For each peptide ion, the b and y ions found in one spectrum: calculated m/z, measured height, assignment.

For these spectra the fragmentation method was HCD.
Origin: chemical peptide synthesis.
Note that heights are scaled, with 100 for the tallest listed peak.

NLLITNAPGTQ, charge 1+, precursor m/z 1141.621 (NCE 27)
228.1343 6 b2
248.1241 3 y2
341.2183 23 b3
402.1983 100 y4
454.3024 12 b4
473.2354 26 y5
555.3501 6 b5
587.2784 6 y6
669.3930 4 b6
688.3260 13 y7
740.4301 65 b7
801.4101 4 y8
837.4828 2 b8
914.4942 1 y9
995.5520 4 b10

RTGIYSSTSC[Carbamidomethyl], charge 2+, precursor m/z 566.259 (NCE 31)
179.0485 100 y1
266.0805 82 y2
339.6821 3 b6++
367.1282 8 y3
428.2616 19 b4
454.1602 4 y4
541.1923 2 y5
591.3250 25 b5
678.3569 26 b6
765.3890 22 b7
866.4366 44 b8
953.4687 46 b9

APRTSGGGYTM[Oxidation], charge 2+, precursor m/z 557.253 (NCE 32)
166.0532 100 y1
267.1009 78 y2
325.1983 3 b3
424.2065 2 b9++
430.1642 2 y3
474.7303 8 b10++
513.2780 3 b5
521.7347 2 y10++
570.2994 4 b6
627.3209 9 b7
684.3423 41 b8
847.4057 74 b9
945.4095 2 y9
948.4534 36 b10

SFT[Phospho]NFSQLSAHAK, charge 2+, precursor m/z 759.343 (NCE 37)
147.1128 19 y1
218.1499 30 y2
235.1077 30 b2
355.2088 56 y3
426.2459 20 y4
513.2780 54 y5
626.3621 44 y6
754.4206 20 y7
841.4526 100 y8
988.5211 41 y9
1102.5640 18 y10

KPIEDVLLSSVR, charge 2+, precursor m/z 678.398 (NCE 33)
175.1190 100 y1
226.1550 36 b2
274.1874 39 y2
339.2391 27 b3
361.2194 79 y3
448.2514 28 y4
468.2816 5 b4
561.3355 31 y5
583.3086 10 b5
614.3508 39 y11++
674.4196 45 y6
682.3770 7 b6
773.4880 38 y7
795.4611 6 b7
888.5149 48 y8
908.5452 4 b8
995.5771 2 b9
1017.5575 95 y9
1082.6093 4 b10
1130.6416 63 y10
1227.6943 100 y11

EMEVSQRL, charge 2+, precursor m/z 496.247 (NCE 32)
132.1019 3 y1
252.1505 2 y4++
261.0904 12 b2
288.2030 7 y2
301.6847 1 y5++
390.1329 3 b3
416.2616 13 y3
503.2936 100 y4
602.3621 49 y5
731.4046 56 y6
862.4451 3 y7

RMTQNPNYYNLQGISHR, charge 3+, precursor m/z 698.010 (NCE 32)
175.1190 16 y1
285.1613 4 y5++
288.1489 2 b2
312.1779 7 y2
316.1527 5 b5++
349.1906 2 y6++
364.6790 2 b6++
389.1966 2 b3
399.2099 33 y3
405.7327 5 y7++
421.7005 12 b7++
462.7541 5 y8++
503.2322 44 b8++
512.2939 11 y4
517.2551 21 b4
544.2858 6 y9++
569.3154 83 y5
584.7639 6 b9++
625.8174 2 y10++
631.2980 100 b5
641.7853 5 b10++
697.3740 82 y6
728.3508 2 b6
731.3653 5 y12++
790.8674 4 b13++
810.4581 34 y7
842.3937 61 b7
924.5010 62 y8
1005.4571 42 b8
1087.5643 29 y9
1168.5204 13 b9
1250.6277 8 y10
1282.5634 16 b10
1395.6473 2 b11

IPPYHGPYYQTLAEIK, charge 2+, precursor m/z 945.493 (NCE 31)
147.1128 14 y1
211.1441 21 b2
260.1969 25 y2
308.1969 4 b3
389.2395 7 y3
460.2766 10 y4
471.2602 3 b4
573.3607 4 y5
608.3191 10 b5
608.7929 2 b10++
659.3168 10 b11++
665.3406 5 b6
674.4083 5 y6
710.3670 11 y12++
715.8588 2 b12++
791.8986 4 y13++
815.8986 3 b14++
840.4250 18 y14++
888.9514 100 y15++
965.5302 5 y8
1088.5200 4 b9
1216.5786 3 b10
1225.6464 14 y10
1282.6677 33 y11
1317.6262 6 b11
1419.7267 14 y12
1430.7103 3 b12
1501.7474 2 b13
1582.7900 6 y13
1630.7900 6 b14
1679.8428 27 y14

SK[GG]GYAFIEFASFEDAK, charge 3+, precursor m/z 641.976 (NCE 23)
147.1128 4 y1
218.1499 6 y2
330.1772 3 b2
333.1768 6 y3
384.1821 3 y7++
384.6874 9 b6++
441.2294 17 b7++
457.7163 21 y8++
462.2195 12 y4
505.7507 30 b8++
522.2377 5 y9++
550.2620 3 b4
578.7797 6 y10++
579.2849 23 b9++
609.2878 26 y5
614.8035 12 b10++
621.2991 13 b5
652.3139 1 y11++
658.3195 4 b11++
696.3199 81 y6
767.3570 66 y7
768.3675 100 b6
769.3641 34 y13++
881.4516 33 b7
914.4254 56 y8
1010.4942 45 b8
1043.4680 36 y9
1156.5521 3 y10
1157.5626 4 b9